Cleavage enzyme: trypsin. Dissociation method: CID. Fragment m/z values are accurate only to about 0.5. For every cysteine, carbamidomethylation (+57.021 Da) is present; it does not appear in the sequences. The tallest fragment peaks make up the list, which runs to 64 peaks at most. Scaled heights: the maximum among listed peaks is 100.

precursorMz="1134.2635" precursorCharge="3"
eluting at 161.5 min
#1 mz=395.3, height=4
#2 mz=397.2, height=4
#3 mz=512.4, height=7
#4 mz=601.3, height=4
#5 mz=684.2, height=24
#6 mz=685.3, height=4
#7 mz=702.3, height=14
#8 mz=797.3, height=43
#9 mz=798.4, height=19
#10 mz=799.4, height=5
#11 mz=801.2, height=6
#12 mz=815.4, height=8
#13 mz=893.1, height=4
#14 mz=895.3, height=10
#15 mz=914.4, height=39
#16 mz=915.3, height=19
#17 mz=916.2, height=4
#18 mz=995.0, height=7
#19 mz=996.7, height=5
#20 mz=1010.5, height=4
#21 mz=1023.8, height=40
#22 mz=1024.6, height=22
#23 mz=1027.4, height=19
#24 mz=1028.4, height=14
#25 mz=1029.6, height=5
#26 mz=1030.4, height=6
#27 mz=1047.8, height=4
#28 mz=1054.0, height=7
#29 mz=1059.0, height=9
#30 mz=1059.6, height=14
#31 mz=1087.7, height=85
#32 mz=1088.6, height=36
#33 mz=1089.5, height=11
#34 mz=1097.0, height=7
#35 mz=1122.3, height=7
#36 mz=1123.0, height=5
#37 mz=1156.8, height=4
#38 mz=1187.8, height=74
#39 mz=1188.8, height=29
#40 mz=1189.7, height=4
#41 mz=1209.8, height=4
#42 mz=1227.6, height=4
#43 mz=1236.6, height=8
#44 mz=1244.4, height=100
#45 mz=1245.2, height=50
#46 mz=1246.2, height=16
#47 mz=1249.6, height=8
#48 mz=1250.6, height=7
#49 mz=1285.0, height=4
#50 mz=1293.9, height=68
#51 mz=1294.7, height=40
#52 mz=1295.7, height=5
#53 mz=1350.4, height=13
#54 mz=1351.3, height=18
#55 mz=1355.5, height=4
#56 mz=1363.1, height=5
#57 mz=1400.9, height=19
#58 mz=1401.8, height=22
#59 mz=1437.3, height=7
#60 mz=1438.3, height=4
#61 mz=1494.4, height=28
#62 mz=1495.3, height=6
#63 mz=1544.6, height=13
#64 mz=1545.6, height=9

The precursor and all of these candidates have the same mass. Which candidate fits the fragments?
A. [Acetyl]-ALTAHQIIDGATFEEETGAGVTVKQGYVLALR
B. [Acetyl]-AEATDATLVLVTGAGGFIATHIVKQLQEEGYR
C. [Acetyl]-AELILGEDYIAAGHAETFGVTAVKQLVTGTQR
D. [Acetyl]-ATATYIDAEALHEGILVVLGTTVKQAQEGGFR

Select B ([Acetyl]-AEATDATLVLVTGAGGFIATHIVKQLQEEGYR). The counts of b and y ions that match are 4 for A, 24 for B, 5 for C and 0 for D.

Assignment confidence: 0.99
Peak labels: 1244.4 [y23 2+]; 1087.7 [y20 2+]; 1187.8 [y22 2+]; 1293.9 [y24 2+]; 797.3 [b8-H2O]; 1023.8 [y18 2+]; 914.4 [b9]; 684.2 [b7-H2O]; 915.3 [b9 13C]; 1400.9 [y26 2+]; 798.4 [b8-H2O 13C]; 1027.4 [b10]; 702.3 [b7]; 1028.4 [b10 13C]; 1544.6 [y29 2+]; 1350.4 [y25 2+]; 1059.0 [y19 2+]; 815.4 [b8]; 1249.6 [y10]; 995.0 [y17 2+]; 1250.6 [y10 13C]; 395.3 [y3]; 1227.6 [b12]; 601.3 [b6]; 685.3 [b7-H2O 13C]; 397.2 [b4-H2O]; 893.1 [y15 2+]; 1355.5 [b14]